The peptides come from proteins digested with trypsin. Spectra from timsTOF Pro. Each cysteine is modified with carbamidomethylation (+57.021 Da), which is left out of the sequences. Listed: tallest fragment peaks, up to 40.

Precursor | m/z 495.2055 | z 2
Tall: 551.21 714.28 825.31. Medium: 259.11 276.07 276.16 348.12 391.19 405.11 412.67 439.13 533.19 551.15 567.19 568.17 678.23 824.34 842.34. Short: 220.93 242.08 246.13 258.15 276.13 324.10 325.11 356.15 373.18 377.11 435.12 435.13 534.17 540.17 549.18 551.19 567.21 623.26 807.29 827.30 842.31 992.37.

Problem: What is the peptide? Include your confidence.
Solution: FQYCDEK [very strong]

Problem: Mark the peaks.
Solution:
276.16 → y2
391.19 → y3
551.21 → y4
714.28 → y5
842.34 → y6
276.13 → b2
258.15 → y2-18
373.18 → y3-18
824.34 → y6-18
825.31 → y6-17
412.67 → y6-18^2+
324.10 → YC internal
405.11 → CDE internal
439.13 → YCD internal
567.19 → QYCD internal
568.17 → YCDE internal

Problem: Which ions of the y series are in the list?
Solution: y2, y3, y4, y5 and y6.

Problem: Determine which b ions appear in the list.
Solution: b2.

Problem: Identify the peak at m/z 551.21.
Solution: The ion observed at m/z 551.21 is y4. It represents the last 4 residues (CDEK), charge 1+.